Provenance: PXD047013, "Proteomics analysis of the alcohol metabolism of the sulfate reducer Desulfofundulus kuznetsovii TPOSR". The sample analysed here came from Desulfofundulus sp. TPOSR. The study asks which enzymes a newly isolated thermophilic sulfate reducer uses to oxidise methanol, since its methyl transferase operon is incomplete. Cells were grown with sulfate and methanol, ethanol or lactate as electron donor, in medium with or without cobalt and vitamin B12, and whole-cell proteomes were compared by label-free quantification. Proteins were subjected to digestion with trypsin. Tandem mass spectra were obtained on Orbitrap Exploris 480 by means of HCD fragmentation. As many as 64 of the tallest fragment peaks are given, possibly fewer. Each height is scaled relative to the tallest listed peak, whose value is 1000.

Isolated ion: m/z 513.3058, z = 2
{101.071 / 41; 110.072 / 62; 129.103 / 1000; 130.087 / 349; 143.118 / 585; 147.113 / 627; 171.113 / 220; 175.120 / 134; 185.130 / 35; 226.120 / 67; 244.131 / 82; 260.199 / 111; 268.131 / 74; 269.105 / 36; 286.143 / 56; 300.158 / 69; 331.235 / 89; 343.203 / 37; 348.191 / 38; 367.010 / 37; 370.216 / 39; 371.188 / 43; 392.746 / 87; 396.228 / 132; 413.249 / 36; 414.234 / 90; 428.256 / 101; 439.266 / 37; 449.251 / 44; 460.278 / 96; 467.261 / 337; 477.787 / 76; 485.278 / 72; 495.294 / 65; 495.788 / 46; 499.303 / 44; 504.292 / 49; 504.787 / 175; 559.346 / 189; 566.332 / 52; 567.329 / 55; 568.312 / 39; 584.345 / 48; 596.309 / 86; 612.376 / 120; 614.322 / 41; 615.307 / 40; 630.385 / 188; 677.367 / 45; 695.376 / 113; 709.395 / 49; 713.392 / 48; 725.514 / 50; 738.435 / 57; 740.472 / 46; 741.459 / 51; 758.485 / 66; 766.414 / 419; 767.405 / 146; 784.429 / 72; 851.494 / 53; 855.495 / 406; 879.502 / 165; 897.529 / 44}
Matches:
#1 AVD[Dehydrated]KAVEAIK - fairly confident, 90%
Bonds covered: 9 of 9
Neutral mass: 1024.597 Da
Order not shown by the fragments: none
Fragment annotation:
129.103,y1-H2O+
147.113,y1+
143.118,a2+
766.414,b8+
855.495,y8+
130.087,y1-NH3+
467.261,b5+
171.113,b2+
559.346,y5+
630.385,y6+
504.787,prec-NH3++
879.502,b9+
396.228,b4+
612.376,y6-H2O+
695.376,b7+
260.199,y2+
428.256,y8++
460.278,y4+
331.235,y3+
477.787,y9++
268.131,b3+
300.158,internal-AVE
226.120,internal-D[Dehydrated]K
758.485,y7+
566.332,b6+
741.459,y7-NH3+
504.292,prec-H2O++
740.472,y7-H2O+
677.367,b7-H2O+
449.251,b5-H2O+
348.191,b7++
439.266,a5+
185.130,internal-AI